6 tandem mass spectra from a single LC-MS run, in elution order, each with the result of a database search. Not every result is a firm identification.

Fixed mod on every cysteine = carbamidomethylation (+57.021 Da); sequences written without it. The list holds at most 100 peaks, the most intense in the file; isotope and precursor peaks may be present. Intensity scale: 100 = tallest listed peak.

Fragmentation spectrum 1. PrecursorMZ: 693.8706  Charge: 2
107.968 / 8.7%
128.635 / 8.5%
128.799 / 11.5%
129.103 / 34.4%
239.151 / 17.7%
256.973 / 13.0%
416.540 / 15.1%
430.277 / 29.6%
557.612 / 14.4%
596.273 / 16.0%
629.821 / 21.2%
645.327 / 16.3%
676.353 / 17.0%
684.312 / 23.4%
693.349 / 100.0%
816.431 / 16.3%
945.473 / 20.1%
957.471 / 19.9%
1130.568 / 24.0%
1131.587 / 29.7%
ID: KQGKQ[Deamidated]EAADAALR
Match confidence: 0.90
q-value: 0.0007 | Source protein: Double-stranded RNA-specific adenosine deaminase (ADAR, P55265) | Location: 778-790
Fragment annotation: 239.151 [b2-H2O], 430.277 [y4], 629.821 [y12^2+], 816.431 [y8], 945.473 [y9], 957.471 [b9], 1130.568 [y11]

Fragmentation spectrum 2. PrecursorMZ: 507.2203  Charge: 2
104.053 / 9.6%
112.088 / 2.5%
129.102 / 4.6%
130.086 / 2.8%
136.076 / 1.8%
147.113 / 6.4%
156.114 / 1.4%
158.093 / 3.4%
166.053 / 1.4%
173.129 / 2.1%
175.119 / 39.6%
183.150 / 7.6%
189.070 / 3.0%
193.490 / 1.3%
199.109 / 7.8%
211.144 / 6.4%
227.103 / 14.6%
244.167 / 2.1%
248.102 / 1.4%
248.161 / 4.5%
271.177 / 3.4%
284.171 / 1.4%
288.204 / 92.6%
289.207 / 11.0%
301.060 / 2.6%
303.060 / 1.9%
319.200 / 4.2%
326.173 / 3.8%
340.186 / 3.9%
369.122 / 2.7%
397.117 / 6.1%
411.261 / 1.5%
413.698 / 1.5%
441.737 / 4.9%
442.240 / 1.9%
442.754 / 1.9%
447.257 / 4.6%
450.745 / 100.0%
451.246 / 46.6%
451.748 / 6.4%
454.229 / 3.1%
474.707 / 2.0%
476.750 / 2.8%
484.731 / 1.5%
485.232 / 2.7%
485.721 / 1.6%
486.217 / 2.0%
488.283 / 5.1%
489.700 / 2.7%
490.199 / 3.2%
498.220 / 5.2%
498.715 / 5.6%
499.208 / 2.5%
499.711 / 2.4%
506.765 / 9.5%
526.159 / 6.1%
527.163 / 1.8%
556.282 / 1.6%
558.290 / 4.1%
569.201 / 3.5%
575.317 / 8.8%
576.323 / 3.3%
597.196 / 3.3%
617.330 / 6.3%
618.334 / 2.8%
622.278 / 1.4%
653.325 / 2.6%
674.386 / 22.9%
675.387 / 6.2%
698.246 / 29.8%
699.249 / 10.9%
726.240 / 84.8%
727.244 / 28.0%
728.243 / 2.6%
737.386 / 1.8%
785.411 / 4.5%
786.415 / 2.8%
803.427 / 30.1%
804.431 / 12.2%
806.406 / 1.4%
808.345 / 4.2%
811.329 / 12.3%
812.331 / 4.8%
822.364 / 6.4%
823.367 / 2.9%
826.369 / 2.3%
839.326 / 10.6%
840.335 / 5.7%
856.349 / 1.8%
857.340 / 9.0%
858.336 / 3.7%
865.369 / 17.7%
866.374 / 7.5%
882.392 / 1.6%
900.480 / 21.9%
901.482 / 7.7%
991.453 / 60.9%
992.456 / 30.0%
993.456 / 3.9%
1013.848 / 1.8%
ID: MGGEEAEIR + a sodium ion in place of a proton (+21.982 Da) (site open)
Match confidence: 0.90
Source protein: ATP-dependent RNA helicase A (DHX9, Q08211) | Location: 930-938
Fragment annotation: 104.053 [imm M], 112.088 [imm R-NH3], 158.093 [y1-NH3], 175.119 [y1], 189.070 [b2], 271.177 [y2-NH3], 288.204 [y2], 289.207 [y2 M+1], 369.122 [a4], 397.117 [b4], 488.283 [y4], 498.220 [prec-H2O^2+], 498.715 [prec-NH3^2+], 526.159 [b5], 527.163 [b5 M+1], 569.201 [a6], 597.196 [b6], 617.330 [y5], 618.334 [y5 M+1], 698.246 [a7], 699.249 [a7 M+1], 726.240 [b7], 727.244 [b7 M+1], 728.243 [b7 M+2], 808.345 [y7-NH3], 811.329 [a8], 812.331 [a8 M+1], 839.326 [b8], 840.335 [b8 M+1], 865.369 [y8-NH3], 866.374 [y8-NH3 M+1], 882.392 [y8]

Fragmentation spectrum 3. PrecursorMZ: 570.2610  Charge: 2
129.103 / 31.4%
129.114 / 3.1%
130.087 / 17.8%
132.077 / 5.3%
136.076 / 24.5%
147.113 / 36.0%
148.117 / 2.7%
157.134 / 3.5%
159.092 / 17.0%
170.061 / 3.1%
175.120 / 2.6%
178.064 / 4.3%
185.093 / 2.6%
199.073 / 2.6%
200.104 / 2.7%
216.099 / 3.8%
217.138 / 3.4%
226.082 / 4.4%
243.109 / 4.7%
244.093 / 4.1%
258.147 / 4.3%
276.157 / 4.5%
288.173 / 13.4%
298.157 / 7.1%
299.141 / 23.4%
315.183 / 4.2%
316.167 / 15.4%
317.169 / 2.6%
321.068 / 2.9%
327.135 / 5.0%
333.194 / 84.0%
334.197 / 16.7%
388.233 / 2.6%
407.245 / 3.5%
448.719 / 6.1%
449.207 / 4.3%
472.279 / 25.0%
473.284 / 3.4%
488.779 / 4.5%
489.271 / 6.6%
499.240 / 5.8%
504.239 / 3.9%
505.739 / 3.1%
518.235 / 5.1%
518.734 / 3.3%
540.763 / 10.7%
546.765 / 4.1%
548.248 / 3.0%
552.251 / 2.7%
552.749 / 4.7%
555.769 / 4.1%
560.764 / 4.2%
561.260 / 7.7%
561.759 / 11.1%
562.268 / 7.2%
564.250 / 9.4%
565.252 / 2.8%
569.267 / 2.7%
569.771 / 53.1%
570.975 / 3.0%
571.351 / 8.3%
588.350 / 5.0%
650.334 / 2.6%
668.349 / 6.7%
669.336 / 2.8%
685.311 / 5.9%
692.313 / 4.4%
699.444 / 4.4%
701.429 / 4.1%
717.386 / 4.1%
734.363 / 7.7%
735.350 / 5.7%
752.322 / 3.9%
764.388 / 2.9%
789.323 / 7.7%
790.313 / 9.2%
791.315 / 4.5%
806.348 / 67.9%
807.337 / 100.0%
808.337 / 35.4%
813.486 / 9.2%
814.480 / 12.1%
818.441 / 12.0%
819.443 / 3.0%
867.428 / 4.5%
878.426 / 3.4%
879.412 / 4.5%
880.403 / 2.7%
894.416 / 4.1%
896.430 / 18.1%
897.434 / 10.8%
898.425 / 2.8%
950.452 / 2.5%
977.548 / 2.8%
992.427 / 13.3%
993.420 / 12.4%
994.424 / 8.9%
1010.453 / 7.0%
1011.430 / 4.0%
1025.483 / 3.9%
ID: NQYREDWK at M+1
Match confidence: 0.45
Next best: NQ[Deamidated]YREDWK, probability 0.30; N[Deamidated]QYREDWK, probability 0.15
Source protein: DNA topoisomerase 1 (TOP1, P11387) | Location: 459-466
Fragment annotation (top candidate): 129.103 [y1-H2O], 129.114 [imm R], 130.087 [y1-NH3], 136.076 [imm Y], 147.113 [y1], 148.117 [y1 M+1], 159.092 [imm W], 226.082 [b2-NH3], 243.109 [b2], 315.183 [y2-H2O], 316.167 [y2-NH3], 317.169 [y2-NH3 M+1], 333.194 [y2], 334.197 [y2 M+1], 448.719 [y6^2+], 504.239 [y7-NH3^2+], 560.764 [prec-H2O^2+], 561.260 [prec-NH3^2+], 561.759 [prec-NH3^2+ M+1], 569.771 [prec^2+], 789.323 [b6-NH3], 806.348 [b6], 878.426 [y6-H2O], 879.412 [y6-NH3], 896.430 [y6], 897.434 [y6 M+1], 992.427 [b7]

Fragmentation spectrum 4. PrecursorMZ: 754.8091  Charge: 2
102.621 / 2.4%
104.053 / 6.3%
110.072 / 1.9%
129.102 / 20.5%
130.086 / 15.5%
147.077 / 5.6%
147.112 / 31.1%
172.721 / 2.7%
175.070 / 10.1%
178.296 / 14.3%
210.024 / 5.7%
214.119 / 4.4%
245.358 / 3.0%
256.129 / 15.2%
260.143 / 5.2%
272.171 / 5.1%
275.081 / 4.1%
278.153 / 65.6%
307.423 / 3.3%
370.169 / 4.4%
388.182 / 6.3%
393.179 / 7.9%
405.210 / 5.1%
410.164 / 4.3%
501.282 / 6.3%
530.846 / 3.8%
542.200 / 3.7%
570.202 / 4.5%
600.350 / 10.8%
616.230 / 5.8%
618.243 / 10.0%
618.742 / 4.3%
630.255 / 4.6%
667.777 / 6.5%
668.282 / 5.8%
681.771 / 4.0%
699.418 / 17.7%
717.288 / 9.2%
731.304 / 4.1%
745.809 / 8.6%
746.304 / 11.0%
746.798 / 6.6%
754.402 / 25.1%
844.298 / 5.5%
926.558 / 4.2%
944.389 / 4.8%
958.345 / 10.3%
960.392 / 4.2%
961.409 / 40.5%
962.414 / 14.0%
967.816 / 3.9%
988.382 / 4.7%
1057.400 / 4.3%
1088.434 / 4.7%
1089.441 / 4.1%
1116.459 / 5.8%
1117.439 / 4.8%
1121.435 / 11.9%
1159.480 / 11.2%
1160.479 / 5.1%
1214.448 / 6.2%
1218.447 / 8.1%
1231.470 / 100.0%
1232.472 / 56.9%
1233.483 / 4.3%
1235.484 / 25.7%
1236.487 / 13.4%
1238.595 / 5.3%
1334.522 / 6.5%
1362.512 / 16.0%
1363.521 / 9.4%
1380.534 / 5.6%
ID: no reliable match

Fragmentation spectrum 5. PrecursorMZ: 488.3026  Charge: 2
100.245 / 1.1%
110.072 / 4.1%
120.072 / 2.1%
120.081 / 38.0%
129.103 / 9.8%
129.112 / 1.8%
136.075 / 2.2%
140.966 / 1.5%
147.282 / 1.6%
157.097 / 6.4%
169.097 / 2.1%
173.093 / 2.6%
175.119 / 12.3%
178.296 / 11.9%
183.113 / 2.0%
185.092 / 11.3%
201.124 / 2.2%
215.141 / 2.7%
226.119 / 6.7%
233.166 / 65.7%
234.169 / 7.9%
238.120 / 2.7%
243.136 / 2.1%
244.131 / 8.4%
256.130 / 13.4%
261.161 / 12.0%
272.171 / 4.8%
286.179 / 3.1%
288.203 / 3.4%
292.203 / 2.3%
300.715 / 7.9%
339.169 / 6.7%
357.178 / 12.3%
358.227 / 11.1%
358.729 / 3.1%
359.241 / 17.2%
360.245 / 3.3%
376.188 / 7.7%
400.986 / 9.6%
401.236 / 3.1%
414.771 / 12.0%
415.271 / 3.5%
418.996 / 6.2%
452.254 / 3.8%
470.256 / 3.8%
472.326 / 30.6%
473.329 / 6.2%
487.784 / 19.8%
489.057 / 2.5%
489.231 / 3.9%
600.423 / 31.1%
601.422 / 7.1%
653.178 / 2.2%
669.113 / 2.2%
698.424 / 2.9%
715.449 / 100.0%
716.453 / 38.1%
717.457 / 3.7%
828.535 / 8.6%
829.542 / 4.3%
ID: FIDKLALR
Match confidence: 0.99
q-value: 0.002 | Cleavage: one end was not made by the enzyme
Fragment annotation: 120.081 [imm F], 175.119 [y1], 233.166 [a2], 234.169 [a2 M+1], 244.131 [b4-NH3^2+], 261.161 [b2], 288.203 [y2], 292.203 [y5-NH3^2+], 300.715 [y5^2+], 358.227 [y6^2+], 358.729 [y6^2+ M+1], 359.241 [y3], 360.245 [y3 M+1], 376.188 [b3], 414.771 [y7^2+], 415.271 [y7^2+ M+1], 472.326 [y4], 473.329 [y4 M+1], 600.423 [y5], 601.422 [y5 M+1], 698.424 [y6-NH3], 715.449 [y6], 716.453 [y6 M+1], 717.457 [y6 M+2], 828.535 [y7], 829.542 [y7 M+1]

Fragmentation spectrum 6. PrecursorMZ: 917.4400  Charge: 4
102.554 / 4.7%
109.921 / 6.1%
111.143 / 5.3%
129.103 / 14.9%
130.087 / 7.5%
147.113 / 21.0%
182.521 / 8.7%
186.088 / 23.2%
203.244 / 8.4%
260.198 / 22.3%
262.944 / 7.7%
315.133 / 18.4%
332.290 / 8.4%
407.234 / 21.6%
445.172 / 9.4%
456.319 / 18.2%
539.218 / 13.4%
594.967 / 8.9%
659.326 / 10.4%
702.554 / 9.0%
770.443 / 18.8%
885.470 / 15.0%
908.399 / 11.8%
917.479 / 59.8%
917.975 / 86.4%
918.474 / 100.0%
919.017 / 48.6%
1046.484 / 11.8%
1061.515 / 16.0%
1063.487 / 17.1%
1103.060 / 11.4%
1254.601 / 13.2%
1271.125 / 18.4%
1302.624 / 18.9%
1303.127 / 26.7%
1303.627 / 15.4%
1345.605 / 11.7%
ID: NAEFLTCNIPTSNASNNM[Oxidation]VTTEKVEN[Deamidated]GQEPVIK
Match confidence: 0.85
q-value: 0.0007 | Source protein: Double-stranded RNA-specific adenosine deaminase (ADAR, P55265) | Location: 386-418
Fragment annotation: 129.103 [y1-H2O], 130.087 [y1-NH3], 147.113 [y1], 186.088 [b2], 260.198 [y2], 315.133 [b3], 445.172 [b4-NH3], 456.319 [y4], 770.443 [y7], 885.470 [y8], 1063.487 [b9], 1302.624 [y24^2+], 1303.127 [y24^2+ M+1], 1303.627 [y24^2+ M+2]

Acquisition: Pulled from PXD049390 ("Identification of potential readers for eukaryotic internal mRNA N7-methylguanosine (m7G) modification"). The sample was sourced from Homo sapiens. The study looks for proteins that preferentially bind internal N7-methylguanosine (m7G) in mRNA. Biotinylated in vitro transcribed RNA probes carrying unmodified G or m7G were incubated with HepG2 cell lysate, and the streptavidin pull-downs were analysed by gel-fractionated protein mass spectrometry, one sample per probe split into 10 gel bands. The sample: strain: HepG2; material: cell lysate; extract: biotinylated RNA probe streptavidin pull-down; fraction: gel band 03. Digested with trypsin. The measurements were made on Orbitrap Fusion Lumos.